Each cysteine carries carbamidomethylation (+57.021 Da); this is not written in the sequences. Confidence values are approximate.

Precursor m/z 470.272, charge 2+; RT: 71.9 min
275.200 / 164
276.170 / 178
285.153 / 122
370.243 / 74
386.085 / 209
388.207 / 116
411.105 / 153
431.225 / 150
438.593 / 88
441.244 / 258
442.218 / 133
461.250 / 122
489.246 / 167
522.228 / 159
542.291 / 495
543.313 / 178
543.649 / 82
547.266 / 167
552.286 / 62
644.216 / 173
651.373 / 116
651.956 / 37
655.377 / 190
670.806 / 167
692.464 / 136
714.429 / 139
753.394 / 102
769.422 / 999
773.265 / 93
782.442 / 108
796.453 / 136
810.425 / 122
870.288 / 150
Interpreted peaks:
| m/z | ion |
|---|---|
| 441.244 | y3 |
| 542.291 | y4 |
| 655.377 | y5 |
| 769.422 | y6 |
| 285.153 | b3 |
Candidate: GLNITFFK - very high, 98%
Mods: none; Molecular formula: C46H70N10O11; Backbone bonds with an ion: 4 of 7; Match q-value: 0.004; Taxon: Flavobacterium johnsoniae; Peptide ends: one end was not made by the enzyme

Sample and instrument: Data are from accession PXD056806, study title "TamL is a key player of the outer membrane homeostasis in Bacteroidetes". The biological material was derived from Flavobacterium johnsoniae. Conditions of this sample: medium: CYE medium. The sample was digested using trypsin. Instrument | timsTOF Pro.